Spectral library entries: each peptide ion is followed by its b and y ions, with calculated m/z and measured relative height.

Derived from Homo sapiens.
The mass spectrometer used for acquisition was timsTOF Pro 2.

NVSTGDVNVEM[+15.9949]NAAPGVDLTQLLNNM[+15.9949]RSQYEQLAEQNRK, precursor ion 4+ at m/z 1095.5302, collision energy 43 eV
574.247 82 b_6
673.315 89 b_7
787.358 49 b_8
858.479 100 y_7
886.427 29 b_9
1015.469 48 b_10
1162.505 68 b_11
1347.584 39 b_13
1418.622 13 b_14
1481.246 79 y_25++
1516.765 28 y_26++

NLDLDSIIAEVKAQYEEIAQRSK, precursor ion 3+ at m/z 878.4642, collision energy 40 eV
343.161 57 b_3
456.245 56 b_4
571.272 33 b_5
658.304 100 b_6
702.426 61 y_6
831.468 24 y_7
875.460 48 y_15++
932.002 82 y_16++
960.511 18 y_8
1032.060 55 y_18++
1089.574 53 y_19++
1146.116 83 y_20++
1203.629 32 y_21++

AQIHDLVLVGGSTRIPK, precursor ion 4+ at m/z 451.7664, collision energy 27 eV
408.240 36 y_8++
450.246 30 b_4
457.775 17 y_9++
514.317 39 y_10++
565.273 100 b_5
614.398 31 y_5
678.357 54 b_6
701.430 28 y_6
746.436 29 y_14++
758.452 44 y_7
777.425 49 b_7
815.473 82 y_8
890.509 15 b_8
914.542 52 y_9